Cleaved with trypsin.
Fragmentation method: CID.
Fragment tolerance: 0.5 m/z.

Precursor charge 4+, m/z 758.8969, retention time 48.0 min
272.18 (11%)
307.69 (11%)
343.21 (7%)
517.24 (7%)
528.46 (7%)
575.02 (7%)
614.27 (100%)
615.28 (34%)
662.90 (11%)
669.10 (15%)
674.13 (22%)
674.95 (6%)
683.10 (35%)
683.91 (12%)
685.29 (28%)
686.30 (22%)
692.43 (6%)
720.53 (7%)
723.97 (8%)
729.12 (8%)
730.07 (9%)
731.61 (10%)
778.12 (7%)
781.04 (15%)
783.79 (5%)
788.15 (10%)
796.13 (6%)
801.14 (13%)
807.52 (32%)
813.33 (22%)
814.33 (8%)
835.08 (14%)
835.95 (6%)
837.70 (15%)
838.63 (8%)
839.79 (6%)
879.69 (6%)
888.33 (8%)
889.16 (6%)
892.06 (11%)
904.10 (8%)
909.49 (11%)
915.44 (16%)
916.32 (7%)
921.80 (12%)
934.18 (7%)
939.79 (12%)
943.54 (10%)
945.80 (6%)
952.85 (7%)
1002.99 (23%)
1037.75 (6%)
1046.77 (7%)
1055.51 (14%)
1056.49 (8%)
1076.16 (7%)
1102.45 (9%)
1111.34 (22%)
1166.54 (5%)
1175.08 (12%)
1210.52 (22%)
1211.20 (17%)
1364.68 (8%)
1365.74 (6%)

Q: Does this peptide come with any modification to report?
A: No, nothing to report.

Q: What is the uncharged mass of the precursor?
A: Taking the proton mass 1.00728 off the m/z and then multiplying by 4 gives 3031.558 Da.

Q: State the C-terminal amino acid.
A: Arginine (R)

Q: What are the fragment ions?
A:
mz,ion
614.27,y6
683.10,b14 2+
615.28,y6 isotope
685.29,y7
1002.99,b20 2+
813.33,y8
837.70,b17 2+
781.04,b16 2+
1055.51,y21 2+
835.08,y16 2+
1175.08,b23 2+
921.80,y27 3+
307.69,y6 2+
272.18,y2
731.61,b15 2+
888.33,b18 2+
1364.68,b14
814.33,y8 isotope
517.24,y5
575.02,b12 2+
692.43,b7-H2O
1365.74,b14 isotope

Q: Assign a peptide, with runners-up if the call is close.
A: VVAVNNIGRGPASEPVLTQTSEQAPSSAPR
Conf.: near certain
Other candidates: -

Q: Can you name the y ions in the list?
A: y2, y5, y6, y7, y8, y16, y21 and y27.